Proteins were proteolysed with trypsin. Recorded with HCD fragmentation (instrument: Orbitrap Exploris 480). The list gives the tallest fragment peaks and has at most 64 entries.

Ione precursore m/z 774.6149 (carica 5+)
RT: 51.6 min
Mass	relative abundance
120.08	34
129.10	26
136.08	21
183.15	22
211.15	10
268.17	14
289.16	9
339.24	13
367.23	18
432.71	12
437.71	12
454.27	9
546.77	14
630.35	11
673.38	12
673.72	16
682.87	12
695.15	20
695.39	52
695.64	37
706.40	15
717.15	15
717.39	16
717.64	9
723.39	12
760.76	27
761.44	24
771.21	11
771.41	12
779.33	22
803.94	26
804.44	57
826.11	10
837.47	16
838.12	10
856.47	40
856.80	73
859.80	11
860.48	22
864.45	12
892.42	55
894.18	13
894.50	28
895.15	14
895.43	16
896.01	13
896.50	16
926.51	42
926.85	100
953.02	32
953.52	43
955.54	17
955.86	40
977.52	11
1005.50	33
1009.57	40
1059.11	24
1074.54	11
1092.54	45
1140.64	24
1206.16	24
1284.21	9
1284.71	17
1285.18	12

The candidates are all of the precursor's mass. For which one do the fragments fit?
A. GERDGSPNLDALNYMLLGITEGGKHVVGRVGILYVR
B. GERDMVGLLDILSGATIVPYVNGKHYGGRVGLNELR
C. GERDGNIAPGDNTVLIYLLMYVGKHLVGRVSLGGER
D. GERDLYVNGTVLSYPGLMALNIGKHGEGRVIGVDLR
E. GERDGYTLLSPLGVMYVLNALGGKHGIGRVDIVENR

Answer: E
Series b and y, matched ions: 0 for A, 0 for B, 2 for C, 2 for D and 26 for E.

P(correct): 0.99
What each peak is:
| m/z | ion |
|---|---|
| 136.08 | imm(Y) |
| 183.15 | internal PL-CO |
| 211.15 | internal PL |
| 268.17 | internal PLG |
| 289.16 | y2 |
| 367.23 | internal PLGV |
| 437.71 | b8-H2O²⁺ |
| 546.77 | b10²⁺ |
| 630.35 | y5 |
| 673.38 | y19³⁺ |
| 682.87 | y12²⁺ |
| 706.40 | y20³⁺ |
| 760.76 | y21³⁺ |
| 771.21 | prec-NH3⁵⁺ |
| 771.41 | prec-NH3⁵⁺ M+1 |
| 779.33 | b7 |
| 803.94 | y15²⁺ |
| 804.44 | y22³⁺ |
| 837.47 | y23³⁺ |
| 856.47 | y24³⁺ |
| 856.80 | y24³⁺ M+1 |
| 860.48 | y16²⁺ |
| 892.42 | b8 |
| 894.18 | y25³⁺ |
| 896.01 | y17²⁺ |
| 926.51 | y26³⁺ |
| 926.85 | y26³⁺ M+1 |
| 953.02 | y18²⁺ |
| 953.52 | y18²⁺ M+1 |
| 955.54 | y27³⁺ |
| 1005.50 | b9 |
| 1009.57 | y19²⁺ |
| 1059.11 | y20²⁺ |
| 1074.54 | b10-H2O |
| 1092.54 | b10 |
| 1140.64 | y21²⁺ |
| 1206.16 | y22²⁺ |
| 1284.21 | y24²⁺ |
| 1284.71 | y24²⁺ M+1 |